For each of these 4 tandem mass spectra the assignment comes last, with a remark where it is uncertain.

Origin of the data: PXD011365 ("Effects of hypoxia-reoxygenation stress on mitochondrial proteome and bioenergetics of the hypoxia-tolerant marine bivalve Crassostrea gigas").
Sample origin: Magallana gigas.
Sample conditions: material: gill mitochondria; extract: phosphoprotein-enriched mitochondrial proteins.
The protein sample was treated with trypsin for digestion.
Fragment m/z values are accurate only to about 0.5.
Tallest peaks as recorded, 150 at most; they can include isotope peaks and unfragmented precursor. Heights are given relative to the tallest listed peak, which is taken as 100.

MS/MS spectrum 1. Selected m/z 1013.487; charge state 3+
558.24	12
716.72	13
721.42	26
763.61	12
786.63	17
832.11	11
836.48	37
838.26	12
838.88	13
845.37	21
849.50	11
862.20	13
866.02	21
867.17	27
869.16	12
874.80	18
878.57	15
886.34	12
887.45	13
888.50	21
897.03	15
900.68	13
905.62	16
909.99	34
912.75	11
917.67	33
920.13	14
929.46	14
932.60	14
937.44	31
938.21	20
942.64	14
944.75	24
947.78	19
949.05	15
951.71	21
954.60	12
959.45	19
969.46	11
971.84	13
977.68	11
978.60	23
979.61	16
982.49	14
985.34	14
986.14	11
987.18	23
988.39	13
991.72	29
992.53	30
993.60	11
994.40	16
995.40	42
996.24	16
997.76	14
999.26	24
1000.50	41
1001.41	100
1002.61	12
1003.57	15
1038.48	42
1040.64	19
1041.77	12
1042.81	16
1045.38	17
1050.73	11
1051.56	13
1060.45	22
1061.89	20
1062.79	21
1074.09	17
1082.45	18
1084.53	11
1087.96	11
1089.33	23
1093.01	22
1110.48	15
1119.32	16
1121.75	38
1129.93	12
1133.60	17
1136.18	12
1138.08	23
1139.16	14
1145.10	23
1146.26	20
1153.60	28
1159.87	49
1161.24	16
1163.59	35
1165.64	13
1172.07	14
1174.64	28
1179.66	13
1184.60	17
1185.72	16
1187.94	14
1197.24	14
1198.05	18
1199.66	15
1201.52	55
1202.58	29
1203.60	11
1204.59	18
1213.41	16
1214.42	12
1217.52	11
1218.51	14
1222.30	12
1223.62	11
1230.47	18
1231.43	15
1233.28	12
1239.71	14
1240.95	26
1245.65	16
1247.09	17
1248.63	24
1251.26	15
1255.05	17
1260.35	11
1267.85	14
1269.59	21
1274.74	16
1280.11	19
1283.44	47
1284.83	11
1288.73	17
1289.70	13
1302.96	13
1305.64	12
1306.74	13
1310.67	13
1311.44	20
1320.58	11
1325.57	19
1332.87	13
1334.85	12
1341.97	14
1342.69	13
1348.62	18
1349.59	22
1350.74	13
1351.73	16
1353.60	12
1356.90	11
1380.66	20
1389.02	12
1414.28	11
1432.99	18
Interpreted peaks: no assignments
Assignment: no peptide assigned
Observed mass: 3037.439 Da

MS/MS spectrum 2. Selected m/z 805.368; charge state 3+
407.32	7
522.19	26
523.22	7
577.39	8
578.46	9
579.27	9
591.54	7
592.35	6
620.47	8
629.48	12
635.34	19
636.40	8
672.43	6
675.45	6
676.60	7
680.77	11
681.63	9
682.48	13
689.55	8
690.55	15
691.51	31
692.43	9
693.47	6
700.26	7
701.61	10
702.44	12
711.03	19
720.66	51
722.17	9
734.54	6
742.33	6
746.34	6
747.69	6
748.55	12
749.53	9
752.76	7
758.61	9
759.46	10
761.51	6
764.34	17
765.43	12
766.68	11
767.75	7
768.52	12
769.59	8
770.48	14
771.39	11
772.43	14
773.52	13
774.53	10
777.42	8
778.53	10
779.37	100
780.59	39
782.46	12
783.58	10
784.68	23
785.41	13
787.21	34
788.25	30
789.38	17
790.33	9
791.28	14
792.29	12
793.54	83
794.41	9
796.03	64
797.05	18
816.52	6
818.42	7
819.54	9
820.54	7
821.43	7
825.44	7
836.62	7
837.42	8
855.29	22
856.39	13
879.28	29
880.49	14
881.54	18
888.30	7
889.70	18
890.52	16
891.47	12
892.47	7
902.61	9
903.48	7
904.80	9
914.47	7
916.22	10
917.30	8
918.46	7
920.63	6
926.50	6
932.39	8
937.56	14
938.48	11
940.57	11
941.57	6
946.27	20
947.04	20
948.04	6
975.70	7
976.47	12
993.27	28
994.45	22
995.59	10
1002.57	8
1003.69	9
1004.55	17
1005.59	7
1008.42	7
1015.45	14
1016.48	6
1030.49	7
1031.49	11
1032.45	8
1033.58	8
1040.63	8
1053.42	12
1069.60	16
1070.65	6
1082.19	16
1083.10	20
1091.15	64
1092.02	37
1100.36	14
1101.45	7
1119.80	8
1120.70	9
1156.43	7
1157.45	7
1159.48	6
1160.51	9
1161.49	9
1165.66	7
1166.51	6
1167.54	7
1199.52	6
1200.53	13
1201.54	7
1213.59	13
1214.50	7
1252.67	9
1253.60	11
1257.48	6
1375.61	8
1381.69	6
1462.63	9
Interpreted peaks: no assignments
Assignment: unassigned
Observed mass: 2413.082 Da

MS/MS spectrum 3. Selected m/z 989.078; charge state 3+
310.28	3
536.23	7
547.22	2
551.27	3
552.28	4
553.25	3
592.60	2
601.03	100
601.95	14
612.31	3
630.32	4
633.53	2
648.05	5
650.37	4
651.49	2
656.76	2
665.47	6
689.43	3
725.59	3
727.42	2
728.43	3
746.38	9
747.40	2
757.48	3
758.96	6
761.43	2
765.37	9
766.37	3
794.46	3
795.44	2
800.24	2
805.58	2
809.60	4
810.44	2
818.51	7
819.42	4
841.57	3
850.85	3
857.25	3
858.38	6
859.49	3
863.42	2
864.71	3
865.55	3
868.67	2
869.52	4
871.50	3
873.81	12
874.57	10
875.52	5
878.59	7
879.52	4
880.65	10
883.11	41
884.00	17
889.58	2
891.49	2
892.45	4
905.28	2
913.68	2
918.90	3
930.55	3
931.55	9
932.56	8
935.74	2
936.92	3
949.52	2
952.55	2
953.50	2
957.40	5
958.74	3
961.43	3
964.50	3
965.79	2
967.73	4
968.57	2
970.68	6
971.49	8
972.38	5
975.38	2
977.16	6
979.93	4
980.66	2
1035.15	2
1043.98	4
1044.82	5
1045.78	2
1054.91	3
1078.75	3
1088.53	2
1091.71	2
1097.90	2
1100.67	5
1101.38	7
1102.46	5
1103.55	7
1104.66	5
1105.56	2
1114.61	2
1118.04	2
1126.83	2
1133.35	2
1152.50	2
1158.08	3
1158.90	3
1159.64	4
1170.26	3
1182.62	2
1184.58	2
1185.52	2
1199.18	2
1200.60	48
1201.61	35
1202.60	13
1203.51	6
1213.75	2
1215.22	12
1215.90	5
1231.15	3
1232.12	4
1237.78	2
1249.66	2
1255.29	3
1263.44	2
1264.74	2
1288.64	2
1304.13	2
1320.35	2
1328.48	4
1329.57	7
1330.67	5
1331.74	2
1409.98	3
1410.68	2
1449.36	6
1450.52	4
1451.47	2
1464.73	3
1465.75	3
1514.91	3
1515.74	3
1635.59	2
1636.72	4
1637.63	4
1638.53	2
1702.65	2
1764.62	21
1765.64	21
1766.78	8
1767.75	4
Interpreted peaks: no assignments
Assignment: unknown
Observed mass: 2964.212 Da

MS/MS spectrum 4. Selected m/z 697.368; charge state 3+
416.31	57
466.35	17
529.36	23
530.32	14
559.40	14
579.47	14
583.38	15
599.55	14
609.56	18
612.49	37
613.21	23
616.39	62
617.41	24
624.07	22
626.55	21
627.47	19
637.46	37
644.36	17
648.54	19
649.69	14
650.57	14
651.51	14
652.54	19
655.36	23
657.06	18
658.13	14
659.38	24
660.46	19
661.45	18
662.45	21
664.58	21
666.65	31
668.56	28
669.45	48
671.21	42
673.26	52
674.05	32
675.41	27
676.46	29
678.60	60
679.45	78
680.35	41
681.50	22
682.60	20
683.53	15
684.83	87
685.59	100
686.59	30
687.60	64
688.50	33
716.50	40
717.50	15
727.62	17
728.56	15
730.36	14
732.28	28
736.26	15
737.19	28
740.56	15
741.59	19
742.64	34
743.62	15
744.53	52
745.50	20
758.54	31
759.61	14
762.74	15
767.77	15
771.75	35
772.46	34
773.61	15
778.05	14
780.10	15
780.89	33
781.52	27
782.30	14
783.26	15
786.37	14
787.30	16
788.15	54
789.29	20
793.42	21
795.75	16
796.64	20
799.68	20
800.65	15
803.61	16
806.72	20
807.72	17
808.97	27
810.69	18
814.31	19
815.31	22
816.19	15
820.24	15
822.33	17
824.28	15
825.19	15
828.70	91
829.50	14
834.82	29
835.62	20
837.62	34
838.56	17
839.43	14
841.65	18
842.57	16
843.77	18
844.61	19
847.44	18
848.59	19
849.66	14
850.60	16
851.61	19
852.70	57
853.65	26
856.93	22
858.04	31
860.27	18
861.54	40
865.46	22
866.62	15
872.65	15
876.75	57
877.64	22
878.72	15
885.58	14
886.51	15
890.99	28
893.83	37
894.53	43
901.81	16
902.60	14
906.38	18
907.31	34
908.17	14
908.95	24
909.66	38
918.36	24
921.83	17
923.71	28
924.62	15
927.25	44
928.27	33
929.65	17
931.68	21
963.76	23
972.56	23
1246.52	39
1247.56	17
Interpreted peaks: no assignments
Assignment: unassigned
Observed mass: 2089.082 Da